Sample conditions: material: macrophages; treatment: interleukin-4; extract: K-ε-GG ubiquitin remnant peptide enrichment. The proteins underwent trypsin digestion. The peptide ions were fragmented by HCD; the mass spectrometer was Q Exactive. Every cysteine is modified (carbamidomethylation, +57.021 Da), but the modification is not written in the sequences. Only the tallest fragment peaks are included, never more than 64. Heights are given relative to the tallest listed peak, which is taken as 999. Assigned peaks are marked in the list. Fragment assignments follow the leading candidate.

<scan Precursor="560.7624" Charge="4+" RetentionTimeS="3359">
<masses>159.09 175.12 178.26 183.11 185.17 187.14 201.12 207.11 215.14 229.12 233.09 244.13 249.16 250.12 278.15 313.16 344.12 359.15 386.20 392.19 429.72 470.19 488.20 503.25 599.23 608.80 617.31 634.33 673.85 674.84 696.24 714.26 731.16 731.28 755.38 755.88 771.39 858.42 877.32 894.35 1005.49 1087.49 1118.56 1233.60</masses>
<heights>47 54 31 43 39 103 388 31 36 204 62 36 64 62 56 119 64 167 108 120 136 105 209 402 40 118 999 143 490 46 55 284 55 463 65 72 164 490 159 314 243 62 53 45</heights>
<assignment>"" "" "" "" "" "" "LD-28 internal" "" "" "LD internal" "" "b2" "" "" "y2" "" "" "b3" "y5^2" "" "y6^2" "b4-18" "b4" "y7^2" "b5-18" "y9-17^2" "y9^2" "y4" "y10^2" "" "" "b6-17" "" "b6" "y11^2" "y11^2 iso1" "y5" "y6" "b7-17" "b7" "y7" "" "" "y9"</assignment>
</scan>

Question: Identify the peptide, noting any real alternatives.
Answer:
1. KDDEENYLDLFSHK(gg)NMK, 99%

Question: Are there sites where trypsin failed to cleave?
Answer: Missed sites: 1, after K1.

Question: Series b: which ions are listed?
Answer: b2, b3, b4, b6 and b7.

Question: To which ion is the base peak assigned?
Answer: Peak m/z 617.31 -> y9^2: the last 9 residues (DLFSHKNMK), charge 2+.

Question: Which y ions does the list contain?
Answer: y2, y4, y5, y6, y7, y9, y10 and y11.